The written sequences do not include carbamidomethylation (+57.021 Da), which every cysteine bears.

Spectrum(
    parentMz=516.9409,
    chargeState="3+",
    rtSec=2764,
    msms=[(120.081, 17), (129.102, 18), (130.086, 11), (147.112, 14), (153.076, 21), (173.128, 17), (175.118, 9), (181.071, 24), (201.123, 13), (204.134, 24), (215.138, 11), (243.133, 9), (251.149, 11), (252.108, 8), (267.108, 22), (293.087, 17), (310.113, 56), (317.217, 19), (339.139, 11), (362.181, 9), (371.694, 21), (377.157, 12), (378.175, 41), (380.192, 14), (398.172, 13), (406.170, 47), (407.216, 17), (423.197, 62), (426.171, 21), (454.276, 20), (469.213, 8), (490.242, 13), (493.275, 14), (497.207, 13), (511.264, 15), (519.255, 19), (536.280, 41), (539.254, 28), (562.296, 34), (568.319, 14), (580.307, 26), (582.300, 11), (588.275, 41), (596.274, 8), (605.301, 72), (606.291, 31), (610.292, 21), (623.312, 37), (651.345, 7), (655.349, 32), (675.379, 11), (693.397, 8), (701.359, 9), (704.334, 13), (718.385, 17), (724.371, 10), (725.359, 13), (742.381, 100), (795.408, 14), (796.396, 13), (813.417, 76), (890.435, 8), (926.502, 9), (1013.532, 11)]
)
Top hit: [+43.0058]-HELLSLASSNHLGK
Confidence in the match: 0.99
Mods: carbamylation on the N-terminus
Elemental formula: C66H109N21O22
Calculated mass: 1547.8056 Da
Precursor error: -3.1 ppm
Explained intensity: 63%
Bond coverage: 13 of 13
Observed mass: 1547.801 Da
Stretches of unproven order: none
Fragment annotation: 147.112 (y1+ +K), 204.134 (y2+ +G), 317.217 (y3+ +L), 454.276 (y4+ +H), 568.319 (y5+ +N), 655.349 (y6+ +S), 742.381 (y7+ +S), 371.694 (y7++), 813.417 (y8+ +A), 407.216 (y8++), 926.502 (y9+ +L), 1013.532 (y10+ +S), 181.071 (b1+ +[+43.0058]-H), 310.113 (b2+ +E), 423.197 (b3+ +L), 536.280 (b4+ +L), 623.312 (b5+ +S), 129.102 (y1-H2O+), 130.086 (y1-NH3+), 724.371 (y7-H2O+), 725.359 (y7-NH3+), 795.408 (y8-H2O+), 796.396 (y8-NH3+), 605.301 (b5-H2O+), 718.385 (b6-H2O+), 153.076 (a1+), 511.264 (precursor-NH3+++), 173.128 (int LS-CO), 201.123 (int LS), 215.138 (int EL-CO), 243.133 (int EL), 251.149 (int HL), 252.108 (int NH), 339.139 (int SNH), 426.171 (int SSNH)

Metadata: The sample under study is from Homo sapiens. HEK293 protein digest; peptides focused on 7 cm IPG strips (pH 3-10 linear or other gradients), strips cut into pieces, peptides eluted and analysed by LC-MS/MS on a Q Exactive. Conditions of this sample: run type: fraction series; strain: HEK293; material: cells; dose: 1 mg peptide; fraction: 04. Digestion was done with trypsin. Fragmentation used: HCD.